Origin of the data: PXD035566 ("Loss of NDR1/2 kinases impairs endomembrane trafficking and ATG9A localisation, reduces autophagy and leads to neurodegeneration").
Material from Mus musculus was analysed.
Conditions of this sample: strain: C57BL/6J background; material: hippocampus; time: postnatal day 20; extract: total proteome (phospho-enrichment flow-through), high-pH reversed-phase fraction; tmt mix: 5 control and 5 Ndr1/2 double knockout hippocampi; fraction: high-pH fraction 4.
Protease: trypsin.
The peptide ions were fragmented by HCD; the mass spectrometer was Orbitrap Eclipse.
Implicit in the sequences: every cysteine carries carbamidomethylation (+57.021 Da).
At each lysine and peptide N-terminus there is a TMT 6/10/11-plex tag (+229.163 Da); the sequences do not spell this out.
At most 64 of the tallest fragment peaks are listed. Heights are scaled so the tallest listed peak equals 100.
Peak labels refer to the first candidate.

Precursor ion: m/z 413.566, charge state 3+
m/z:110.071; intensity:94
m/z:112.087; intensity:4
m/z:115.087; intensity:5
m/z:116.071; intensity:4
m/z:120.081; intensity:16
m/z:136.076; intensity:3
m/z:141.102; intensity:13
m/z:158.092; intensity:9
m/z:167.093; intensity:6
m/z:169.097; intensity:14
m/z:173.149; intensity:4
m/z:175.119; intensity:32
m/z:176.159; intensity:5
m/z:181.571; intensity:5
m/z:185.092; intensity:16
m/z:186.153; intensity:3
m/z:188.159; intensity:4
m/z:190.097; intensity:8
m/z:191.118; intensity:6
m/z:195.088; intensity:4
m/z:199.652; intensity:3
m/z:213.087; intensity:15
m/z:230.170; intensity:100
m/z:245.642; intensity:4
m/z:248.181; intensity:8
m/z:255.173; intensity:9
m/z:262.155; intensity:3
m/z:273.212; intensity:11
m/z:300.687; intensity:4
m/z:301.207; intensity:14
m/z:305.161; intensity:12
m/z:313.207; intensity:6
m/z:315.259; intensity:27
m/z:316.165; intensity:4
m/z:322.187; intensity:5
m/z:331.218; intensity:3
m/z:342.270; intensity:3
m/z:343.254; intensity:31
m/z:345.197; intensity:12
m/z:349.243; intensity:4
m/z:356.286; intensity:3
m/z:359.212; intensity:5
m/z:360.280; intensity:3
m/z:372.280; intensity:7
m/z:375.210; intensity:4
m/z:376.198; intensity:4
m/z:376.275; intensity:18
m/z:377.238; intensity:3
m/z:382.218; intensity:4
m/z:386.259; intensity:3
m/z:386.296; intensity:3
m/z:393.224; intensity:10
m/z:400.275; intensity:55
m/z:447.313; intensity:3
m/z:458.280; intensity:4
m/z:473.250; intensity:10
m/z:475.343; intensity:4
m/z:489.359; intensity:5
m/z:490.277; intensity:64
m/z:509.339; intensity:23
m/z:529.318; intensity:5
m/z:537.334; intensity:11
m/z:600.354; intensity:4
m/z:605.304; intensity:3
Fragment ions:
175.119,y1
322.187,y2
393.224,y3
490.277,y4
245.642,y4²⁺
605.304,y5
343.254,b1
400.275,b2
537.334,b3
375.210,b5²⁺
158.092,y1-NH3
305.161,y2-NH3
376.198,y3-NH3
473.250,y4-NH3
315.259,a1
372.280,a2
509.339,a3
141.102,internal-PA-CO
167.093,internal-GH-CO
169.097,internal-PA
185.092,internal-PD-CO
195.088,internal-GH
213.087,internal-PD
316.165,internal-PAF
110.071,imm(H)
112.087,imm(R-NH3)
120.081,imm(F)
230.170,intact tag
Potential peptides: {"IGHPDPAFR": "99%"}
Mods: only the fixed ones
Matched intensity: 76%
Cleavages seen: 8 of 8
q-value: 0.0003